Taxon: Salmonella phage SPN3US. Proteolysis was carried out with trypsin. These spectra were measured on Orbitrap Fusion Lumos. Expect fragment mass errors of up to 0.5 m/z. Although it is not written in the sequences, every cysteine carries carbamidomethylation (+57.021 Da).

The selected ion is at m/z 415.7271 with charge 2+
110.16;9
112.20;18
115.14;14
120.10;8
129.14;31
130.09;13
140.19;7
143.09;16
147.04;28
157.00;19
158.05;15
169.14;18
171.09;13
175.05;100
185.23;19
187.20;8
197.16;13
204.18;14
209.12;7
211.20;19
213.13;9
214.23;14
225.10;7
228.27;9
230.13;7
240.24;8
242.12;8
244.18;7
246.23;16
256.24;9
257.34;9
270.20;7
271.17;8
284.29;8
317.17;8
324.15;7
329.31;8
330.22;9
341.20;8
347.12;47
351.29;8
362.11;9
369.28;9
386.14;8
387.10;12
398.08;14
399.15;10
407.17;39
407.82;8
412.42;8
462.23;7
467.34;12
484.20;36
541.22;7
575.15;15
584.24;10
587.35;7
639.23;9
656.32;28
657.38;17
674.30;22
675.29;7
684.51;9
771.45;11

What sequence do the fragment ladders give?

The precursor ion at m/z 415.7271 carries charge 2+, so its neutral mass is 829.440 Da.

Beginning at water plus a proton (19.018), read the y ions from the C-terminus:
y1 175.05: +156.03 = R
y3 347.12: +172.07 = possibly A + T, or D + G
y4 462.23: +115.11 = D
y5 575.15: +112.92 = L/I
y6 674.30: +99.15 = V
Intact peptide (MH+) less the final y ion: 156.15 = R

b-ion series, N-terminus onward, starting at 1.007 (a proton):
b2 256.24: +255.23 = possibly R + V
b3 369.28: +113.04 = L/I
b4 484.20: +114.92 = D
b5 541.22: +57.02 = G
b6 656.32: +115.10 = D
MH+ - H2O - last b ion: 156.12 = R

RVIDGDR, calculated mass 829.441 Da, is the peptide that was matched. The ladders do not distinguish L from I.

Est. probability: 99%
Fragment ions: 175.05 = y_1, 347.12 = y_3, 484.20 = b_4, 129.14 = a_1, 656.32 = b_6, 674.30 = y_6, 575.15 = y_5, 639.23 = b_6-NH3, 369.28 = b_3, 256.24 = b_2, 341.20 = a_3, 351.29 = b_3-H2O, 541.22 = b_5, 675.29 = y_6 13C, 462.23 = y_4